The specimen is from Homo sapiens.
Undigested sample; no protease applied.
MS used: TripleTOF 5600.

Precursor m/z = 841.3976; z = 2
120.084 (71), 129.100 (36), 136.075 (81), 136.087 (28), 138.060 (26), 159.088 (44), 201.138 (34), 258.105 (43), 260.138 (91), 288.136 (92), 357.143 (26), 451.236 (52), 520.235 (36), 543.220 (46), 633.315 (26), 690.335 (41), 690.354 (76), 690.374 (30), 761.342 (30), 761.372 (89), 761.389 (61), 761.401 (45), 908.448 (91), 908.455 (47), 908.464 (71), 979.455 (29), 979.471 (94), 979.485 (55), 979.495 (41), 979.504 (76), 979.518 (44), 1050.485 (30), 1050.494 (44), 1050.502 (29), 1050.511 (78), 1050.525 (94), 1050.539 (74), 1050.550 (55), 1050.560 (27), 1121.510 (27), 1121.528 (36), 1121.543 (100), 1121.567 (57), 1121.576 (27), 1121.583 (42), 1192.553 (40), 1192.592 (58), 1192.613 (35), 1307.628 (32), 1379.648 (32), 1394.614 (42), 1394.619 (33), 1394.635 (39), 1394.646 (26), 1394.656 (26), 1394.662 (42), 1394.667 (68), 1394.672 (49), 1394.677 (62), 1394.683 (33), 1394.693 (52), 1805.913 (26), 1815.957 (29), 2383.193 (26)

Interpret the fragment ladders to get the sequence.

The precursor's neutral mass is 1680.781 Da, given m/z 841.3976 and charge 2+.

y ladder as read from the C-terminus, with water plus a proton (19.018) as the base:
y ion 520.235: +501.217 = residues not identified by this step
y ion 633.315: +113.080 = L/I
y ion 690.335: +57.020 = G
y ion 761.372: +71.037 = A
y ion 908.448: +147.076 = F
y ion 979.485: +71.037 = A
y ion 1050.525: +71.040 = A
y ion 1121.567: +71.042 = A
y ion 1192.592: +71.025 = A
y ion 1307.628: +115.036 = D
y ion 1394.656: +87.028 = S
Remainder from the last y ion to MH+: 287.13 = a gap (could be M + R, or T + W, in either order)

Putting the steps together: [287.13]SDAAAAFAGL[501.217]. This is not a full sequence. Leu and Ile weigh the same, so both are written L.

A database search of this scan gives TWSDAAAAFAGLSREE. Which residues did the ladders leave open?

TW weighs 287.127, for the gap of 287.13.
SREE weighs 501.218, for the gap of 501.217.
Calculated mass 1680.774 Da; observed 1680.781 Da.

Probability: 0.99
Ions assigned:
ion	m/z
y4	520.235
y5	633.315
y6	690.335
y7	761.372
y8	908.448
y9	979.485
y10	1050.525
y11	1121.567
y12	1192.592
y13	1307.628
y14	1394.656
b2	288.136
b5-H2O	543.220
a2	260.138